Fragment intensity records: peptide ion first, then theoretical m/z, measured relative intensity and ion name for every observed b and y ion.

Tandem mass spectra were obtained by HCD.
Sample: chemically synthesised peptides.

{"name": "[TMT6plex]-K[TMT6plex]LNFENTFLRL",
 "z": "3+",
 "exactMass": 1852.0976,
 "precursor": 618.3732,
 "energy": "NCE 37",
 "peak_list": [
  {"mz": 1266.6841, "intensity": 900, "annotation": "y10"},
  {"mz": 1153.6000, "intensity": 1400, "annotation": "y9"},
  {"mz": 1090.6661, "intensity": 300, "annotation": "b5"},
  {"mz": 1039.5571, "intensity": 1300, "annotation": "y8"},
  {"mz": 961.6235, "intensity": 300, "annotation": "b4"},
  {"mz": 892.4887, "intensity": 1400, "annotation": "y7"},
  {"mz": 814.5551, "intensity": 500, "annotation": "b3"},
  {"mz": 783.4583, "intensity": 2400, "annotation": "b9++"},
  {"mz": 763.4461, "intensity": 3101, "annotation": "y6"},
  {"mz": 726.9162, "intensity": 3301, "annotation": "b8++"},
  {"mz": 653.3820, "intensity": 10000, "annotation": "b7++"},
  {"mz": 649.4032, "intensity": 900, "annotation": "y5"},
  {"mz": 602.8582, "intensity": 6699, "annotation": "b6++"},
  {"mz": 587.4281, "intensity": 1100, "annotation": "b1"},
  {"mz": 548.3555, "intensity": 1300, "annotation": "y4"},
  {"mz": 545.8367, "intensity": 6001, "annotation": "b5++"},
  {"mz": 481.3154, "intensity": 2600, "annotation": "b4++"},
  {"mz": 407.7812, "intensity": 7002, "annotation": "b3++"},
  {"mz": 401.2871, "intensity": 600, "annotation": "y3"},
  {"mz": 350.7597, "intensity": 2300, "annotation": "b2++"},
  {"mz": 294.2177, "intensity": 4700, "annotation": "b1++"},
  {"mz": 288.2030, "intensity": 1100, "annotation": "y2"},
  {"mz": 132.1019, "intensity": 500, "annotation": "y1"}
]}

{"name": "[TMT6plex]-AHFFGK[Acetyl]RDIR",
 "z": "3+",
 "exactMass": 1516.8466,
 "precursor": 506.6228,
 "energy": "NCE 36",
 "peak_list": [
  {"mz": 732.4031, "intensity": 400, "annotation": "b4"},
  {"mz": 672.3747, "intensity": 400, "annotation": "b9++"},
  {"mz": 615.8327, "intensity": 8701, "annotation": "b8++"},
  {"mz": 609.3306, "intensity": 300, "annotation": "y9++"},
  {"mz": 585.3347, "intensity": 900, "annotation": "b3"},
  {"mz": 558.3192, "intensity": 300, "annotation": "b7++"},
  {"mz": 540.8011, "intensity": 300, "annotation": "y8++"},
  {"mz": 438.2662, "intensity": 2700, "annotation": "b2"},
  {"mz": 301.2073, "intensity": 900, "annotation": "b1"},
  {"mz": 288.2030, "intensity": 10000, "annotation": "y2"},
  {"mz": 219.6367, "intensity": 300, "annotation": "b2++"},
  {"mz": 175.1190, "intensity": 3000, "annotation": "y1"}
]}

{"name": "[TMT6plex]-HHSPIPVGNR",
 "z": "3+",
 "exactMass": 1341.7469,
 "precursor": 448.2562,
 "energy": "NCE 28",
 "peak_list": [
  {"mz": 839.4734, "intensity": 200, "annotation": "y8"},
  {"mz": 801.4569, "intensity": 400, "annotation": "b5"},
  {"mz": 752.4413, "intensity": 2300, "annotation": "y7"},
  {"mz": 655.3886, "intensity": 200, "annotation": "y6"},
  {"mz": 591.3201, "intensity": 2300, "annotation": "b3"},
  {"mz": 542.3045, "intensity": 10000, "annotation": "y5"},
  {"mz": 504.2880, "intensity": 1100, "annotation": "b2"},
  {"mz": 445.2518, "intensity": 600, "annotation": "y4"},
  {"mz": 401.2321, "intensity": 2300, "annotation": "b5++"},
  {"mz": 367.2291, "intensity": 1300, "annotation": "b1"},
  {"mz": 346.1833, "intensity": 600, "annotation": "y3"},
  {"mz": 344.6901, "intensity": 2200, "annotation": "b4++"},
  {"mz": 296.1637, "intensity": 4199, "annotation": "b3++"},
  {"mz": 271.6559, "intensity": 2500, "annotation": "y5++"},
  {"mz": 252.6477, "intensity": 900, "annotation": "b2++"},
  {"mz": 175.1190, "intensity": 300, "annotation": "y1"}
]}

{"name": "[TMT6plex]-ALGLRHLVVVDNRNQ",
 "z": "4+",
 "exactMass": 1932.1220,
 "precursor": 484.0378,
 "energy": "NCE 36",
 "peak_list": [
  {"mz": 877.5569, "intensity": 100, "annotation": "b6"},
  {"mz": 844.4272, "intensity": 1300, "annotation": "y7"},
  {"mz": 745.3588, "intensity": 2600, "annotation": "y6"},
  {"mz": 740.4980, "intensity": 300, "annotation": "b5"},
  {"mz": 701.9402, "intensity": 300, "annotation": "b11++"},
  {"mz": 646.2903, "intensity": 4500, "annotation": "y5"},
  {"mz": 644.4268, "intensity": 100, "annotation": "b10++"},
  {"mz": 596.3582, "intensity": 100, "annotation": "b14+++"},
  {"mz": 594.8926, "intensity": 3301, "annotation": "b9++"},
  {"mz": 584.3969, "intensity": 100, "annotation": "b4"},
  {"mz": 558.3439, "intensity": 100, "annotation": "b13+++"},
  {"mz": 545.3583, "intensity": 9399, "annotation": "b8++"},
  {"mz": 531.2634, "intensity": 3999, "annotation": "y4"},
  {"mz": 495.8241, "intensity": 10000, "annotation": "b7++"},
  {"mz": 471.3128, "intensity": 200, "annotation": "b3"},
  {"mz": 439.2821, "intensity": 6699, "annotation": "b6++"},
  {"mz": 417.2205, "intensity": 200, "annotation": "y3"},
  {"mz": 370.7527, "intensity": 1400, "annotation": "b5++"},
  {"mz": 363.9080, "intensity": 200, "annotation": "b8+++"},
  {"mz": 330.8852, "intensity": 200, "annotation": "b7+++"},
  {"mz": 301.2073, "intensity": 100, "annotation": "b1"},
  {"mz": 293.1905, "intensity": 500, "annotation": "b6+++"},
  {"mz": 261.1194, "intensity": 200, "annotation": "y2"},
  {"mz": 147.0764, "intensity": 200, "annotation": "y1"}
]}